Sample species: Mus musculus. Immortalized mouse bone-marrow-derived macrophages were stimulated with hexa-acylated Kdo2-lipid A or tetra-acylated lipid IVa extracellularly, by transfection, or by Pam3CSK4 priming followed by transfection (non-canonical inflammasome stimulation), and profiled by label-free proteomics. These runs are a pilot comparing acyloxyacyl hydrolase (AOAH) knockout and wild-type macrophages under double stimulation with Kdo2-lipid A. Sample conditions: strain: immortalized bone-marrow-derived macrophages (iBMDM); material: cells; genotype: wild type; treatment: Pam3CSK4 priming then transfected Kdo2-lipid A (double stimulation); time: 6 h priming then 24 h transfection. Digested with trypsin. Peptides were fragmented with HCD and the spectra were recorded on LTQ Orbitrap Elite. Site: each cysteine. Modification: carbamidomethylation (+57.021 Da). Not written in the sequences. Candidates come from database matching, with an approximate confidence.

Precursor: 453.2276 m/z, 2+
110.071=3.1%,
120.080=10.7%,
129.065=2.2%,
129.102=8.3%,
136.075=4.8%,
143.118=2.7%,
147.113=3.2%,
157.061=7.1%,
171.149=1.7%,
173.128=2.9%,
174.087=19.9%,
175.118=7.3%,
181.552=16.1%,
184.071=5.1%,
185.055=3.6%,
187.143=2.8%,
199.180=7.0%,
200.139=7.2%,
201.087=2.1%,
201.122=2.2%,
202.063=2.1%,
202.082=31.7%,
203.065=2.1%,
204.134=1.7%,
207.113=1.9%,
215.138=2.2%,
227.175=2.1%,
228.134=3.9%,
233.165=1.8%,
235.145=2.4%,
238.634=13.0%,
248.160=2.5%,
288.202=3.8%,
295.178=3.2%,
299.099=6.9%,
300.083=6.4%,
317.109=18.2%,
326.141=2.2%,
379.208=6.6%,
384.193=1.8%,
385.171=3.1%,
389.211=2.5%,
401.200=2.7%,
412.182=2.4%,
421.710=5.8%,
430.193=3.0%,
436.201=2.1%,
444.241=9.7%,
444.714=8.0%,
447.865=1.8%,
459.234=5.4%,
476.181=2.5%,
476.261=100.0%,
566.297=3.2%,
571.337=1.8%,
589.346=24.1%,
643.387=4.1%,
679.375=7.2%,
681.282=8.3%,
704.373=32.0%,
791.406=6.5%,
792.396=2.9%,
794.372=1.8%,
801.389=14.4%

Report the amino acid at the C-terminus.
R (arginine).

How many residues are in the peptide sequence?
Number of residues: 8.

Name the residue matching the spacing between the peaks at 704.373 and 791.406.
Here the gap is 87.033, a match for serine (S) with its residue mass of 87.032.

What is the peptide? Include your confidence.
NSDLPGFR
Confidence: 0.99

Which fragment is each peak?
y1 = 175.118, y3 = 379.208, y4 = 476.261, y4 2+ = 238.634, y5 = 589.346, y5 2+ = 295.178, y6 = 704.373, y7 = 791.406, b2 = 202.082, b3 = 317.109, b4 = 430.193, y4-NH3 = 459.234, b2-H2O = 184.071, b2-NH3 = 185.055, b3-H2O = 299.099, b3-NH3 = 300.083, b4-H2O = 412.182, a2 = 174.087, prec-NH3 2+ = 444.714, int. SD = 203.065, imm F = 120.080

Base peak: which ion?
m/z 476.261 represents y4, namely the last 4 residues (PGFR), charge 1+.

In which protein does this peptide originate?
Signal transducer and activator of transcription 2 (Stat2, Q9WVL2), residues 366 to 373.

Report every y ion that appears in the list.
y1, y3, y4, y5, y6 and y7.

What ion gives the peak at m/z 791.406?
For m/z 791.406, the assignment is y7: the last 7 residues (SDLPGFR), charge 1+.